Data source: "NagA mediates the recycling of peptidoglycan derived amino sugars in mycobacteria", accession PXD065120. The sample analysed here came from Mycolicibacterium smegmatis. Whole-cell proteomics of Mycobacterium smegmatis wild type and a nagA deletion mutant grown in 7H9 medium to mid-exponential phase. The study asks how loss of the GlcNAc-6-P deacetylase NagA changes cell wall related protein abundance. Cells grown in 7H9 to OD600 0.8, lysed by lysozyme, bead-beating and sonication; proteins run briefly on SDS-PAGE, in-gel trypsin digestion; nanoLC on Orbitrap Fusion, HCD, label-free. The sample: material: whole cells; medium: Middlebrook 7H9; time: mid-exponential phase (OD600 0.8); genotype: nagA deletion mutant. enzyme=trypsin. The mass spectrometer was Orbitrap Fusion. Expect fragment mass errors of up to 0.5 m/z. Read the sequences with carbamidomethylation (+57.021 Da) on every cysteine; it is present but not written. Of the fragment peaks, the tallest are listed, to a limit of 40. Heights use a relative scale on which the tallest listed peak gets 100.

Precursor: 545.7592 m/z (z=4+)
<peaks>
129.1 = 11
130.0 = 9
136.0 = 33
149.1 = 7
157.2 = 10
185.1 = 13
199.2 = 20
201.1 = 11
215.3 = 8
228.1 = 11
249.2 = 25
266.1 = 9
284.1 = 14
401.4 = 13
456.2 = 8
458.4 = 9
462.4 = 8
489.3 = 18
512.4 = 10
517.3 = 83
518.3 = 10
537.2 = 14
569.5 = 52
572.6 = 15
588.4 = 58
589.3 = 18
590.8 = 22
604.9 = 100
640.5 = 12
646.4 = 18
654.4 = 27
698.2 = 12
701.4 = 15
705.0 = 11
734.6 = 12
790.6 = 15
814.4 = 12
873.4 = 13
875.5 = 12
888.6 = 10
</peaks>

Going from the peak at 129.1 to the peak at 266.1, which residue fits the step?
The gap equals 137.0 and corresponds to histidine (H), which has a residue mass of 137.1.

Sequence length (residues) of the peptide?
Residues: 22.

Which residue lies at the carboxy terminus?
Residue: arginine (R).

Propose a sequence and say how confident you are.
AGHGSM[Oxidation]VHDDNAVTAIAGAVDR
Conf.: secure, 99%

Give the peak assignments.
b12++ 604.9, y5+ 517.3, y6+ 588.4, b11++ 569.5, b13++ 654.4, y6+ iso1 589.3, y7+ 701.4, y9+ 873.4, b14++ 705.0, b2+ 129.1, y5+ iso1 518.3, b10++ 512.4, y1-H2O+ 157.2, b3+ 266.1

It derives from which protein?
Peptidase M20 (MSMEG_4200, A0QZZ1), residues 218 to 239.

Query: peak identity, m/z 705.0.
Ion: b14++. m/z: 705.0. Corresponds to the first 14 residues (AGHGSMVHDDNAVT), charge 2+.

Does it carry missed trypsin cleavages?
There are none.